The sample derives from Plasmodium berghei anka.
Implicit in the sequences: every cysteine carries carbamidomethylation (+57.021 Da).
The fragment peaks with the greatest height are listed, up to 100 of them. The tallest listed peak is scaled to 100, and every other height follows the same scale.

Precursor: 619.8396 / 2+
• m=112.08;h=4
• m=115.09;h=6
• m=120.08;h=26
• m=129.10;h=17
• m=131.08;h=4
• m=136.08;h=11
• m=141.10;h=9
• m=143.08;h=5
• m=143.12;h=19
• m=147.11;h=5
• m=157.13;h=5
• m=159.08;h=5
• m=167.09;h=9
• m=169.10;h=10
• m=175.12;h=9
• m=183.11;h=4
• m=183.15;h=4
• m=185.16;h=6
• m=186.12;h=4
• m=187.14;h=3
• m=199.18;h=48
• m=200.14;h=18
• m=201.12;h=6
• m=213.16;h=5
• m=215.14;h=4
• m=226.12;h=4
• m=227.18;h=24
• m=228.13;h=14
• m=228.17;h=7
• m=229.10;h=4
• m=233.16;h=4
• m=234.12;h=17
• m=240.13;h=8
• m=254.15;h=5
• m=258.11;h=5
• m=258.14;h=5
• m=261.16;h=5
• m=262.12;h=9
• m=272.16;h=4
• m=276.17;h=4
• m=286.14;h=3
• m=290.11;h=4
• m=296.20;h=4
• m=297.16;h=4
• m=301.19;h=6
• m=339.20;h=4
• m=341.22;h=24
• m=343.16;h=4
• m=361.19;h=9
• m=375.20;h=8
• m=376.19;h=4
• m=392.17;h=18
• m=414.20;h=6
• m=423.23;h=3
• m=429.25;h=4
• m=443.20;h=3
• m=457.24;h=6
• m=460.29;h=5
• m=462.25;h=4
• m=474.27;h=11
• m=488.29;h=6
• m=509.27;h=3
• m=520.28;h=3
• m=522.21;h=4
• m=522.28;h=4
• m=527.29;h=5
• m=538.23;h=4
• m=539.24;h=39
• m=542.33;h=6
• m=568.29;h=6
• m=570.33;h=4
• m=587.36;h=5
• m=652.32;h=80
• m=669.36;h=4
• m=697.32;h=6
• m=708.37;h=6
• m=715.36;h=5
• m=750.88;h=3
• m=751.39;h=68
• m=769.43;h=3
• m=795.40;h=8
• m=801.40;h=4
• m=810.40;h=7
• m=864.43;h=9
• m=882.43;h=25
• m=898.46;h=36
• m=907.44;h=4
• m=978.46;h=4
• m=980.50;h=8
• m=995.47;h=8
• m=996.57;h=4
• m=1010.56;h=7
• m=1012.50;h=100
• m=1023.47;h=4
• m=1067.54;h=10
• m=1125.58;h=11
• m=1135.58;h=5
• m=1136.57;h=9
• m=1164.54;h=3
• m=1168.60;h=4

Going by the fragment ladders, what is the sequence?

The precursor is at m/z 619.8396, its charge is 2+, and its neutral mass is 1237.665 Da.

y series read C-terminus first; origin at water plus a proton (19.018):
y1 175.12: +156.10 = R
y3 392.17: +217.05 = a gap that fits C(+57.02) + G (order open)
y4 539.24: +147.07 = F
y5 652.32: +113.08 = L/I
y6 751.39: +99.07 = V
y7 898.46: +147.07 = F
y8 1012.50: +114.04 = N
y9 1125.58: +113.08 = L/I
From the last y ion to the whole peptide (MH+): 113.09 = L/I

For the b series, read from the N-terminus and start from a proton (1.007):
b2 227.18: +226.17 = a mass that would fit L/I + L/I
b3 341.22: +114.04 = N
b4 488.29: +147.07 = F
b5 587.36: +99.07 = V

Sequence with mass gaps: LLNFVLF{217.05}R. Read L as L or I.

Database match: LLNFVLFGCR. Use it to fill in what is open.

The gap of 217.05 is GC[Carbamidomethyl], calculated 217.052.
Whole peptide: calculated 1237.664 Da, measured 1237.665.

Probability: 99%
Annotated peaks:
120.08 → Imm-F
175.12 → y1
185.16 → internal VL-28
199.18 → a2
200.14 → internal LN-28
213.16 → internal VL
227.18 → b2
228.13 → internal LN
233.16 → internal LF-28
234.12 → internal NF-28
261.16 → internal LF
262.12 → internal NF
341.22 → b3
361.19 → internal NFV
375.20 → internal LNF
392.17 → y3
460.29 → a4
474.27 → internal LNFV
488.29 → b4
522.21 → y4-17
539.24 → y4
570.33 → b5-17
587.36 → b5
652.32 → y5
751.39 → y6
898.46 → y7
995.47 → y8-17
1012.50 → y8
1125.58 → y9